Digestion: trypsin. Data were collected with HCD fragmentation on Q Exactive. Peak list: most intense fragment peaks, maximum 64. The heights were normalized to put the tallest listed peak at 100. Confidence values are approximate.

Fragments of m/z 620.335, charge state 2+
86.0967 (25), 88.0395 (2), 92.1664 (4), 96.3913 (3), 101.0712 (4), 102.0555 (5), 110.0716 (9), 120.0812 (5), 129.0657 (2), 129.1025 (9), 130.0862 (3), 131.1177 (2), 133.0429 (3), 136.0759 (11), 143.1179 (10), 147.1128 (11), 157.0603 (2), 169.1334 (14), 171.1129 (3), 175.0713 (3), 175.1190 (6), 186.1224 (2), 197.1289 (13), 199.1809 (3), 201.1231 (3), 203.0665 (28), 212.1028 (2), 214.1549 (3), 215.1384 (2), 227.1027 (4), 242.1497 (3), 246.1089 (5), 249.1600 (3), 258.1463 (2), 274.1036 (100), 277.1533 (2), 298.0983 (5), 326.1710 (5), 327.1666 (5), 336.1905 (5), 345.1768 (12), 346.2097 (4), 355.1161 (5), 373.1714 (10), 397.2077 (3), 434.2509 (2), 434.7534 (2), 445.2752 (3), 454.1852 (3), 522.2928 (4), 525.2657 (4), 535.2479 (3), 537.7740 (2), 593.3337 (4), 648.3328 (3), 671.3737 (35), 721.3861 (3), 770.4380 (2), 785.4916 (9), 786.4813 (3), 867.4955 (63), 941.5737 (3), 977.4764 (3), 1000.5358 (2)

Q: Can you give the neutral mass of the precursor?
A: Evaluating 2 × (m/z − 1.00728) gives 1238.655 Da.

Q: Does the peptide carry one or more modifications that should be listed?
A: No, none.

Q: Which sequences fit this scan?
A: SDAVPVPEVAQK (0.99)

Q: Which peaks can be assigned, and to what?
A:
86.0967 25 ?
88.0395 2 imm(D)
92.1664 4 ?
96.3913 3 ?
101.0712 4 imm(Q)
102.0555 5 imm(E)
110.0716 9 ?
120.0812 5 ?
129.0657 2 ?
129.1025 9 y(1)-H2O
130.0862 3 y(1)-NH3
131.1177 2 ?
133.0429 3 ?
136.0759 11 ?
143.1179 10 AV-CO internal
147.1128 11 y(1)
157.0603 2 ?
169.1334 14 VP-CO internal
171.1129 3 AV internal
175.0713 3 a(2)
175.1190 6 ?
186.1224 2 ?
197.1289 13 VP internal
199.1809 3 ?
201.1231 3 ?
203.0665 28 b(2)
212.1028 2 ?
214.1549 3 ?
215.1384 2 ?
227.1027 4 PE internal
242.1497 3 ?
246.1089 5 a(3)
249.1600 3 ?
258.1463 2 y(2)-NH3
274.1036 100 b(3)
277.1533 2 ?
298.0983 5 ?
326.1710 5 VPE internal
327.1666 5 ?
336.1905 5 y(6) 2+
345.1768 12 a(4)
346.2097 4 y(3)
355.1161 5 ?
373.1714 10 b(4)
397.2077 3 PEVA internal
434.2509 2 y(8) 2+
434.7534 2 ?
445.2752 3 y(4)
454.1852 3 ?
522.2928 4 PVPEV internal
525.2657 4 PEVAQ internal
535.2479 3 ?
537.7740 2 ?
593.3337 4 PVPEVA internal
648.3328 3 b(7)-H2O
671.3737 35 y(6)
721.3861 3 ?
770.4380 2 y(7)
785.4916 9 ?
786.4813 3 ?
867.4955 63 y(8)
941.5737 3 ?
977.4764 3 ?
1000.5358 2 ?